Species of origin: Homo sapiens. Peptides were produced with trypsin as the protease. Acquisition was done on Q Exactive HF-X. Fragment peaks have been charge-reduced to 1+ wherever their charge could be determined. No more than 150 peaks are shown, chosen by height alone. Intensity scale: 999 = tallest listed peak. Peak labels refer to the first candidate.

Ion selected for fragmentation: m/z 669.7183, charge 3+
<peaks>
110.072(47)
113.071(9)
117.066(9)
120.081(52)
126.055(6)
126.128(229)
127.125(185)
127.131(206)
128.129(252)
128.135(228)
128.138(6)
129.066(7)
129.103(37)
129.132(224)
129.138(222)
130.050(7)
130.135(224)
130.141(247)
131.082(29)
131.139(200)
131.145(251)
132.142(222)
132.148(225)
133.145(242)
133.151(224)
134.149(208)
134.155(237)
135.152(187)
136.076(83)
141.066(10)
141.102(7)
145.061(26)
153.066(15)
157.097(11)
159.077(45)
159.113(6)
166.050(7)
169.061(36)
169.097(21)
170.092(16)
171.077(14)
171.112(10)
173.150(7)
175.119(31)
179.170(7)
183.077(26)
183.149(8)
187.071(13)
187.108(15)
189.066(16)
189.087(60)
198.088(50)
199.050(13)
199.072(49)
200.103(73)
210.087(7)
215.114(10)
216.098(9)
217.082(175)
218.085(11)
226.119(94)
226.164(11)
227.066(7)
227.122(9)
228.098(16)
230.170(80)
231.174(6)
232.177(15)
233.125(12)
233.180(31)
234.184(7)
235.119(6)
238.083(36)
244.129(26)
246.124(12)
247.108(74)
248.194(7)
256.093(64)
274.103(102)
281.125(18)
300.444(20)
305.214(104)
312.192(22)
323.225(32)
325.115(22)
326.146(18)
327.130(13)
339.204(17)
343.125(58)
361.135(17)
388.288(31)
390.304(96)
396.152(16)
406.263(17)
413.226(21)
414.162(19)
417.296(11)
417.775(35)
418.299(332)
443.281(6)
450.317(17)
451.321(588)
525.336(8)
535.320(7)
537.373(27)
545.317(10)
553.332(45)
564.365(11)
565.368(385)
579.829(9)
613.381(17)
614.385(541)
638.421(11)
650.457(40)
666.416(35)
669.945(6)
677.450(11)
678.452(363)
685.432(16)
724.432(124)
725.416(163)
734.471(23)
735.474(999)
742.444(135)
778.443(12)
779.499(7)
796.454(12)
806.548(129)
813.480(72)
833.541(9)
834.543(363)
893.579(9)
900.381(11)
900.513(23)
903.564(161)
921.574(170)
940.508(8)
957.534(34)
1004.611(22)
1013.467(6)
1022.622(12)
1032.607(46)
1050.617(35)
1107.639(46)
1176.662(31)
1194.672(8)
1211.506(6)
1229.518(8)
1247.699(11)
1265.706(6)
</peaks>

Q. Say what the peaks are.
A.
* 117.07 = int. GS-CO
* 120.08 = imm. F
* 126.13 = reporter ion
* 127.13 = reporter ion
* 127.13 = reporter ion
* 128.13 = reporter ion
* 128.14 = reporter ion
* 128.14 = reporter ion
* 129.10 = int. GV-CO
* 129.13 = reporter ion
* 129.14 = reporter ion
* 130.14 = reporter ion
* 130.14 = reporter ion
* 131.08 = int. SA-CO
* 131.14 = reporter ion
* 131.15 = reporter ion
* 132.14 = reporter ion
* 132.15 = reporter ion
* 133.15 = reporter ion
* 133.15 = reporter ion
* 134.15 = reporter ion
* 134.16 = reporter ion
* 135.15 = reporter ion
* 136.08 = imm. Y
* 141.07 = int. SA-H2O
* 145.06 = int. GS
* 157.10 = int. GV
* 159.08 = int. SA
* 159.11 = int. VS-CO
* 169.06 = int. EG-H2O
* 169.10 = int. VS-H2O
* 171.11 = int. LG
* 187.07 = int. EG
* 187.11 = int. VS
* 189.09 = int. SE-CO
* 198.09 = int. GSA-H2O
* 199.07 = int. SE-H2O
* 200.10 = int. AQ
* 216.10 = int. GSA
* 217.08 = int. SE
* 218.09 = int. SE iso1
* 226.12 = int. GVS-H2O
* 226.16 = y1^2+
* 227.12 = int. GVS-H2O iso1
* 244.13 = int. GVS
* 256.09 = int. SEG-H2O
* 274.10 = int. SEG
* 305.21 = intact tag
* 361.14 = int. SEGS
* 390.30 = a1
* 418.30 = b1
* 451.32 = y1
* 537.37 = a2
* 565.37 = b2
* 614.39 = y2
* 650.46 = a3
* 678.45 = b3
* 724.43 = y3-H2O
* 725.42 = y3-NH3
* 735.47 = b4
* 742.44 = y3
* 796.45 = y4-NH3
* 806.55 = a5
* 813.48 = y4
* 834.54 = b5
* 893.58 = a6
* 900.51 = y5
* 903.56 = b6-H2O
* 921.57 = b6
* 940.51 = y6-NH3
* 957.53 = y6
* 1022.62 = a7
* 1032.61 = b7-H2O
* 1050.62 = b7
* 1107.64 = b8
* 1176.66 = b9-H2O
* 1194.67 = b9
* 1247.70 = b10-H2O
* 1265.71 = b10

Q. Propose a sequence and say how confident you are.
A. (+304.21)-IFLGVSEGSAQYK(+304.21)
Assignment confidence: firm, 99%

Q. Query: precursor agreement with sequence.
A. The calculated m/z is 669.7184, so the error is -0.2 ppm.

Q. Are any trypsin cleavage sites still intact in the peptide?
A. Missed sites: 0.

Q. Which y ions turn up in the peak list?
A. y1, y2, y3, y4, y5 and y6.